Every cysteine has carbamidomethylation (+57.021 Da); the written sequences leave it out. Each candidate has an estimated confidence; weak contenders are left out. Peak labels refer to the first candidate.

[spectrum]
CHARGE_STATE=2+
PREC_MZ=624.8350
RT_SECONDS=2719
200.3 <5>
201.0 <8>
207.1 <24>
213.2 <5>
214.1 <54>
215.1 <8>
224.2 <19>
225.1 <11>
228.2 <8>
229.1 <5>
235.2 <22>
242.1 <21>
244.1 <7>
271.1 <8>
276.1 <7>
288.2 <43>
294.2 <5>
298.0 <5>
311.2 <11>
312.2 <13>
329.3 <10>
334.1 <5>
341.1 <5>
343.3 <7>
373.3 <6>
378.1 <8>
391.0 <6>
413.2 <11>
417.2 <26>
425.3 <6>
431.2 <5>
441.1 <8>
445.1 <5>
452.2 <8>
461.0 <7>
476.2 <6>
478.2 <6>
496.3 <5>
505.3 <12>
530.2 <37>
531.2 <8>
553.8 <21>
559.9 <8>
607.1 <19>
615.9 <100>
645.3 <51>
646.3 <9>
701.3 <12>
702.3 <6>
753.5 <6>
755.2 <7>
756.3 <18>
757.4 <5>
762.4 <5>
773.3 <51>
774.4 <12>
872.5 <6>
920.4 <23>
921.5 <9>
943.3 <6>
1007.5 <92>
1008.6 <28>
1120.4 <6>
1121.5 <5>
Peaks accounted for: 288.2: y2 +IR | 417.2: y3 +E | 530.2: y4 +I | 645.3: y5 +D | 773.3: y6 +Q | 920.4: y7 +F | 1007.5: y8 +S | 242.1: b2 +QL | 329.3: b3 +S | 476.2: b4 +F | 271.1: y2-NH3 | 224.2: b2-H2O | 311.2: b3-H2O | 312.2: b3-NH3 | 701.3: b6-H2O | 943.3: b8-H2O | 214.1: a2 | 615.9: precursor-H2O 2+ | 531.2: y4 13C | 646.3: y5 13C | 774.4: y6 13C | 921.5: y7 13C | 1008.6: y8 13C
Assignment: QLSFQDIEIR
Estimated confidence: near certain
Monoisotopic mass: 1247.6510 Da | Precursor mass error: +3.6 ppm | Explained intensity: 65% | Backbone bonds with an ion: 7 of 9 | From protein: Holo-[acyl-carrier-protein] synthase (acpS, P96618) | Protein positions: 71-80 | Taxon: Bacillus subtilis | Neutral mass: 1247.655 Da | Stretches of unproven order: Q1-L2, I9-R10

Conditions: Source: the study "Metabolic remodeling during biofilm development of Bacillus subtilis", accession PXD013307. Material from Bacillus subtilis subsp. subtilis NCIB 3610 = ATCC 6051 = DSM 10 was analysed. Conditions of this sample: strain: NCIB 3610; material: pellicle biofilm cells; time: 32 h. The protease used was trypsin. Fragmentation used: HCD. Expect fragment mass errors of up to 0.5 m/z.